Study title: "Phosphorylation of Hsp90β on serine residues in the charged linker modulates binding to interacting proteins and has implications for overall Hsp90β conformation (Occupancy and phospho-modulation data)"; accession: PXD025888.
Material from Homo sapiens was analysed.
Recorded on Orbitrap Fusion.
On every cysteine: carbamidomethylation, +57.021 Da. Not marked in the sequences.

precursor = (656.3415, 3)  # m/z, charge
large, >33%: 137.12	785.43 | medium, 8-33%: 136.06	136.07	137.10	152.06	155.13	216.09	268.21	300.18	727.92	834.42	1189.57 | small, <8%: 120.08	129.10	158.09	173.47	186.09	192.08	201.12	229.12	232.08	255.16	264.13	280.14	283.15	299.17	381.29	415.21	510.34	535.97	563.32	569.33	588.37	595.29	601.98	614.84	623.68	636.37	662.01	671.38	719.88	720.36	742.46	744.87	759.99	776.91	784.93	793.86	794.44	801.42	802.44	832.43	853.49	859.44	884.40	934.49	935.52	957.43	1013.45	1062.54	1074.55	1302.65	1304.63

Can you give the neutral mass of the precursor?
The m/z less the proton mass (1.00728), all multiplied by 3, is 1966.003 Da.

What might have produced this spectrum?
YK[Label:13C(6)15N(2)]DIIR[Label:13C(6)15N(4)]QPS[Phospho]EEEIIK[Label:13C(6)15N(2)] [almost certain]

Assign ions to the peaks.
136.07: Y immonium; 137.12: y1-H2O; 155.13: y1; 201.12: internal DI-CO; 229.12: internal DI; 268.21: y2; 283.15: b2-NH3; 300.18: b2; 381.29: y3; 415.21: b3; 510.34: y4; 601.98: y14 3+; 614.84: y10-H3PO4 2+; 623.68: parent-H3PO4 3+; 671.38: y11-H3PO4 2+; 720.36: y11 2+; 727.92: y12-H3PO4 2+; 744.87: b12-H3PO4 2+; 776.91: y12 2+; 785.43: y13-H3PO4 2+; 793.86: b12 2+; 801.42: b13-H3PO4 2+; 834.42: y13 2+; 853.49: y14-H3PO4 2+; 934.49: y8-H3PO4